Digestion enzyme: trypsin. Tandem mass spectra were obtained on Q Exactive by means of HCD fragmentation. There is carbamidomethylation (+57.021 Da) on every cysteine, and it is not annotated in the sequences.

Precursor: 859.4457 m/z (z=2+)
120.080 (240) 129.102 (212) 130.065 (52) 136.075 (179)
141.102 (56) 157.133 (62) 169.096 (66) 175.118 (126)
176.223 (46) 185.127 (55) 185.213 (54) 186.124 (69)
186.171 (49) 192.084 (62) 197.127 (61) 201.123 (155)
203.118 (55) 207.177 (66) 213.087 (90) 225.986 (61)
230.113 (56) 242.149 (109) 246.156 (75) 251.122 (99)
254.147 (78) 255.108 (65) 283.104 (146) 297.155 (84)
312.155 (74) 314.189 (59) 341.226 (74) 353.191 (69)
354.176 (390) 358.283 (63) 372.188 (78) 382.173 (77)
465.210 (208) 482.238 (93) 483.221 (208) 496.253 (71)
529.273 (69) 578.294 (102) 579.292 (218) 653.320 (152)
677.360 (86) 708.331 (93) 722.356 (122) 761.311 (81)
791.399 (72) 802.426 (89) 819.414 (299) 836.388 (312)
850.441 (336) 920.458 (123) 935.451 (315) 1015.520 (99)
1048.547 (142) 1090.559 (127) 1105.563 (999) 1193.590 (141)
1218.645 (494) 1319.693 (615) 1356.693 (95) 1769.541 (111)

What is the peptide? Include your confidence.
QGGGVTLGLVQEFGEAR (prob. 0.99)

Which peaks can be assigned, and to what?
y10 (1105.563) | y12 (1319.693) | y11 (1218.645) | prec-H2O²⁺ (850.441) | y8 (935.451) | y7 (836.388) | imm. F (120.080) | y5 (579.292) | b6-NH3 (483.221) | VT internal (201.123) | b8-NH3 (653.320) | b4-NH3 (283.104) | y9 (1048.547) | y1 (175.118) | y6 (708.331) | b6-H2O (482.238) | b5-NH3 (382.173) | y2 (246.156)

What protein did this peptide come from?
Transketolase, C-terminal domain protein (HMP0721_0061, E6MDH9, Pseudoramibacter alactolyticus), residues 35 to 51.

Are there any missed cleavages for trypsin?
No site was missed.

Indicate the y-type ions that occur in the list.
y1, y2, y5, y6, y7, y8, y9, y10, y11 and y12.